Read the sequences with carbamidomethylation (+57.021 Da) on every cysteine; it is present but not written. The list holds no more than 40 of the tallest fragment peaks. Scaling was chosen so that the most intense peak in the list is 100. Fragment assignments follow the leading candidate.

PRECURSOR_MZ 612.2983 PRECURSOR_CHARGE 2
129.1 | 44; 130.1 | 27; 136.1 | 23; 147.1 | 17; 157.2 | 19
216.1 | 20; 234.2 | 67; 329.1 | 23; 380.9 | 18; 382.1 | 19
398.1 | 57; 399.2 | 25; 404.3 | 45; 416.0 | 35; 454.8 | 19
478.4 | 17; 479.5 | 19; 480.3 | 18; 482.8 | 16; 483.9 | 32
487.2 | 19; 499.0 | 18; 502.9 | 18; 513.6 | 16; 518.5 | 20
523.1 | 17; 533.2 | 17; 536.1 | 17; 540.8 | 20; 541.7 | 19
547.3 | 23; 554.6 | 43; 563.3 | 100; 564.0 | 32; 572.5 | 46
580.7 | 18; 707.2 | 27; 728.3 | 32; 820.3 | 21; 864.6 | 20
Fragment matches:
y1 147.1
y2 234.2
y4 404.3
y7 728.3
b3 329.1
b6 707.2
b7 820.3
y2-H2O 216.1
b4-H3PO4 398.1
a1 129.1
prec-H3PO4 2+ 563.3
Best match: RGDS(+79.97)PNIGISK 99%
Mods: phosphorylation on S4
Theoretical neutral mass: 1222.5707 Da
Error: +9.3 ppm
Bond coverage: 6 of 10
Protein match: Pyrimidine pathway regulatory protein 1 (PPR1, P07272)
Taxon: Saccharomyces cerevisiae
Order not fixed by the main ion series: R1-D3, P5-N6, G8-I9

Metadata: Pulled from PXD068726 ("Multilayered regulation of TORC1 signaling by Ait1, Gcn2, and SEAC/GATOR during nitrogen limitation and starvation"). Derived from Saccharomyces cerevisiae. Enzyme used for proteolysis: trypsin. Run on Orbitrap Fusion Lumos. Fragments were measured at unit resolution, so match them within 0.5 m/z.